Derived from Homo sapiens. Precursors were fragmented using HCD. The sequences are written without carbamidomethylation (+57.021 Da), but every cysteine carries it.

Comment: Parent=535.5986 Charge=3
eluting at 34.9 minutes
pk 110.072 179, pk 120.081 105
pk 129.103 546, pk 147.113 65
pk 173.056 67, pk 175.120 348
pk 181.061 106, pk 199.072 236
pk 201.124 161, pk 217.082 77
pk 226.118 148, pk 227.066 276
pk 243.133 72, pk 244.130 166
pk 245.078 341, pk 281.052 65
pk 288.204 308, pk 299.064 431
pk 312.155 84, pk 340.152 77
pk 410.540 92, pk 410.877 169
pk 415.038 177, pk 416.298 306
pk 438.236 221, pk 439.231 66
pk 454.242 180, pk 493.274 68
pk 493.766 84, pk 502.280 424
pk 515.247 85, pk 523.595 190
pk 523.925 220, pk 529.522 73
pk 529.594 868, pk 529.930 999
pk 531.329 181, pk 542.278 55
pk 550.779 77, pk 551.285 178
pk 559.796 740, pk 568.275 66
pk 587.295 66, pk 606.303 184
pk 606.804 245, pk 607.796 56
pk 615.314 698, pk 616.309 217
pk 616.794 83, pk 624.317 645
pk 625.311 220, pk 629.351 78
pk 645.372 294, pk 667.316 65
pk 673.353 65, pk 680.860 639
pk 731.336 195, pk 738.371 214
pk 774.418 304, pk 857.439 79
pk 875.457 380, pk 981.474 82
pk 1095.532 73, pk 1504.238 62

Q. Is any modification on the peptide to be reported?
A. Negative.

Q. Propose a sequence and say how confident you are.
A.
#1 EDLEDKTENDKIR (confident, 99%)

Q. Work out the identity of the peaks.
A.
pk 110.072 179 ?, pk 120.081 105 ?
pk 129.103 546 ?, pk 147.113 65 ?
pk 173.056 67 ?, pk 175.120 348 y1+
pk 181.061 106 ?, pk 199.072 236 ?
pk 201.124 161 ?, pk 217.082 77 a2+
pk 226.118 148 ?, pk 227.066 276 b2-H2O+
pk 243.133 72 int(LE), pk 244.130 166 int(DK)
pk 245.078 341 b2+, pk 281.052 65 ?
pk 288.204 308 y2+, pk 299.064 431 ?
pk 312.155 84 ?, pk 340.152 77 b3-H2O+
pk 410.540 92 ?, pk 410.877 169 ?
pk 415.038 177 ?, pk 416.298 306 y3+
pk 438.236 221 y7++, pk 439.231 66 ?
pk 454.242 180 y11+++, pk 493.274 68 y8-H2O++
pk 493.766 84 y8-NH3++, pk 502.280 424 y8++
pk 515.247 85 ?, pk 523.595 190 ?
pk 523.925 220 ?, pk 529.522 73 ?
pk 529.594 868 parent-H2O+++, pk 529.930 999 parent-NH3+++
pk 531.329 181 y4+, pk 542.278 55 ?
pk 550.779 77 ?, pk 551.285 178 y9-NH3++
pk 559.796 740 y9++, pk 568.275 66 ?
pk 587.295 66 ?, pk 606.303 184 ?
pk 606.804 245 ?, pk 607.796 56 ?
pk 615.314 698 y10-H2O++, pk 616.309 217 ?
pk 616.794 83 ?, pk 624.317 645 y10++
pk 625.311 220 ?, pk 629.351 78 ?
pk 645.372 294 y5+, pk 667.316 65 ?
pk 673.353 65 ?, pk 680.860 639 y11++
pk 731.336 195 ?, pk 738.371 214 y12++
pk 774.418 304 y6+, pk 857.439 79 y7-H2O+
pk 875.457 380 y7+, pk 981.474 82 ?
pk 1095.532 73 ?, pk 1504.238 62 ?